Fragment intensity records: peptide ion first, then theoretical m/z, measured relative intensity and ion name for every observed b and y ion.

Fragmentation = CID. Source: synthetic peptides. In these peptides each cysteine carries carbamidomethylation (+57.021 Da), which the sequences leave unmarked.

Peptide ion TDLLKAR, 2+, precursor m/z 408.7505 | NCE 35
175.119 [90] (y1)
217.082 [210] (b2)
244.171 [20] (y4^2)
246.156 [200] (y2)
286.176 [10] (b5^2)
300.713 [999] (y5^2)
330.166 [320] (b3)
358.227 [300] (y6^2)
374.251 [709] (y3)
443.250 [60] (b4)
487.335 [699] (y4)
600.419 [440] (y5)
642.382 [20] (b6)
715.446 [30] (y6)

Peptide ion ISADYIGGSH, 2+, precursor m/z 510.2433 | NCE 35
156.077 [30] (y1)
201.123 [310] (b2)
235.622 [20] (y5^2)
243.109 [20] (y2)
272.160 [20] (b3)
300.130 [80] (y3)
357.152 [609] (y4)
387.187 [190] (b4)
410.185 [60] (y8^2)
453.701 [80] (y9^2)
470.236 [440] (y5)
550.251 [200] (b5)
633.299 [330] (y6)
663.335 [220] (b6)
720.356 [40] (b7)
748.326 [330] (y7)
819.363 [999] (y8)
906.395 [400] (y9)

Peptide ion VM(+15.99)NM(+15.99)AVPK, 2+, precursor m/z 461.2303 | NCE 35
147.113 [50] (y1)
244.166 [999] (y2)
247.111 [100] (b2)
338.178 [120] (y6^2)
343.234 [60] (y3)
361.154 [30] (b3)
411.696 [250] (y7^2)
414.271 [70] (y4)
508.189 [40] (b4)
561.307 [60] (y5)
579.227 [80] (b5)
675.349 [480] (y6)
678.295 [879] (b6)
775.348 [40] (b7)
822.385 [40] (y7)

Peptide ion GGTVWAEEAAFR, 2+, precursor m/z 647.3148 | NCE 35
216.098 [20] (b3)
315.166 [130] (b4)
322.187 [280] (y2)
361.677 [20] (y6^2)
393.224 [280] (y3)
464.262 [180] (y4)
490.235 [50] (y8^2)
501.246 [180] (b5)
539.769 [70] (y9^2)
572.283 [210] (b6)
590.293 [110] (y10^2)
593.304 [180] (y5)
618.804 [200] (y11^2)
701.325 [70] (b7)
722.347 [430] (y6)
793.384 [709] (y7)
830.368 [110] (b8)
901.405 [190] (b9)
972.442 [230] (b10)
979.463 [999] (y8)
1078.532 [50] (y9)
1119.510 [110] (b11)

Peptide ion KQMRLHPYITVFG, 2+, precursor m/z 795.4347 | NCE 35
423.224 [10] (y4)
527.784 [60] (b8^2)
536.308 [10] (y5)
544.302 [20] (b4)
584.326 [240] (b9^2)
634.850 [210] (b10^2)
657.386 [50] (b5)
667.358 [30] (y11^2)
684.384 [689] (b11^2)
699.371 [20] (y6)
731.387 [70] (y12^2)
757.919 [999] (b12^2)
891.498 [20] (b7)
933.483 [20] (y8)
1054.562 [50] (b8)
1167.646 [110] (b9)
1333.708 [20] (y11)